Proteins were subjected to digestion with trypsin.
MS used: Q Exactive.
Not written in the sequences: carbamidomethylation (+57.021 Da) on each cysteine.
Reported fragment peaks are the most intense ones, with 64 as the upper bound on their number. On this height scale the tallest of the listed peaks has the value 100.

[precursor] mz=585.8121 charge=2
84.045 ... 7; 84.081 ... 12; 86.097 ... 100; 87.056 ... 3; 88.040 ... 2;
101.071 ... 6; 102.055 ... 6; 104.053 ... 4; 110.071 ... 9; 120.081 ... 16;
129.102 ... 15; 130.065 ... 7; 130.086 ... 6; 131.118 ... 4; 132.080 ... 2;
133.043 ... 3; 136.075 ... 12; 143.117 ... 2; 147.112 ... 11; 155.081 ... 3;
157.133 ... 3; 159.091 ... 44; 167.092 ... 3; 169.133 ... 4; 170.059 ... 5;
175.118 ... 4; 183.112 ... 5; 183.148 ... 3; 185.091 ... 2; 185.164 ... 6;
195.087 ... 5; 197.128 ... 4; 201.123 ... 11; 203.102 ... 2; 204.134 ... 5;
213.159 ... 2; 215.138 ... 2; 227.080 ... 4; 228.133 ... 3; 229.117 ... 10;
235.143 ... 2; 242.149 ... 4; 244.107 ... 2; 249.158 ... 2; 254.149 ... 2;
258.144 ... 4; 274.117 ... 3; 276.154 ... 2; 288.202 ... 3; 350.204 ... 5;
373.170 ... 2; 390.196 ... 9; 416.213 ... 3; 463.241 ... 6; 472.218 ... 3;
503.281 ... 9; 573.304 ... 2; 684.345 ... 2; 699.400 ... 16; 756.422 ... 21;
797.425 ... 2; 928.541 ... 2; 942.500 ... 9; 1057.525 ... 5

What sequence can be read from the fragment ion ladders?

Charge 2+ and m/z 585.8121 put the neutral mass of the precursor at 1169.610 Da.

Beginning at water plus a proton (19.018), read the y ions from the C-terminus:
y1 147.112: +128.094 = K
y2 276.154: +129.042 = E
y3 390.196: +114.042 = N
y4 503.281: +113.085 = L/I
y6 699.400: +196.119 = a gap, perhaps P + V
y7 756.422: +57.022 = G
y8 942.500: +186.078 = W
y9 1057.525: +115.025 = D
What remains between the final y ion and the whole peptide (MH+)? 113.09 = L/I

Take a proton (1.007) as the start and read the b series from the N-terminus:
b2 229.117: +228.110 = a gap, perhaps D + L/I, or E + V, or M + P
b4 472.218: +243.101 = a gap, perhaps D + Q, or E + N, or G + W

From these steps alone: LDWG[196.119]LNEK. I and L are not distinguished.

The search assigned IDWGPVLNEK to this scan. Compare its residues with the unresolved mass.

The gap of 196.119 is PV, calculated 196.121.
Peptide mass: 1169.608 Da (calculated).

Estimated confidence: 99%
Annotation: 84.05 imm E-18 | 84.08 imm K-17 | 86.10 imm L/I | 87.06 imm N | 88.04 imm D | 102.06 imm E | 129.10 y_1-18 | 130.09 y_1-17 | 147.11 y_1 | 155.08 internal GP | 159.09 imm W | 169.13 internal PV-28 | 185.16 internal VL-28 | 197.13 internal PV | 201.12 a_2 | 213.16 internal VL | 228.13 internal LN | 229.12 b_2 | 244.11 internal WG | 254.15 internal GPV | 258.14 y_2-18 | 276.15 y_2 | 350.20 y_6^2 | 373.17 y_3-17 | 390.20 y_3 | 463.24 y_8-17^2 | 472.22 b_4 | 503.28 y_4 | 699.40 y_6 | 756.42 y_7 | 942.50 y_8 | 1057.53 y_9